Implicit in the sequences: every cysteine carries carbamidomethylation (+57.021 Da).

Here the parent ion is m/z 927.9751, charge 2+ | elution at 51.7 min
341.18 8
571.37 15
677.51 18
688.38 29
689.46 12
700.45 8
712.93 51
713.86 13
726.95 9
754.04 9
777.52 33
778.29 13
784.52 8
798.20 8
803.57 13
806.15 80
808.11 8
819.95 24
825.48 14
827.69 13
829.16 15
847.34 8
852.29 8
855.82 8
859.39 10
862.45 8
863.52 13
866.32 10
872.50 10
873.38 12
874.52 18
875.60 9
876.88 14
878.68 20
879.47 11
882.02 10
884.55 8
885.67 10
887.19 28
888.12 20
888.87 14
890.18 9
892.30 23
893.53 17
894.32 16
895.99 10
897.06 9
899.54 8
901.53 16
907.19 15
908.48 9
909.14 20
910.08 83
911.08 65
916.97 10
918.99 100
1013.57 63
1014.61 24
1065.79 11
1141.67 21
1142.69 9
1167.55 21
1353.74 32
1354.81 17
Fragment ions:
- 688.38: y6
- 803.57: y7
- 1013.57: y9
- 1141.67: y10
- 571.37: y10++
- 1353.74: y12
- 677.51: y12++
- 712.93: y13++
- 777.52: y14++
- 806.15: y15++
- 863.52: y16++
- 1167.55: b11
- 899.54: y8-NH3
- 918.99: precursor-H2O++
- 689.46: y6 13C
- 1014.61: y9 13C
- 1142.69: y10 13C
- 1354.81: y12 13C
Call: EDGEAPDKPLDITVISR (prob. 99%)
Bonds covered: 9 of 16 | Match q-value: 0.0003

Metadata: Peptides were generated by digestion with trypsin. These are CID spectra. Fragment tolerance: 0.5 m/z.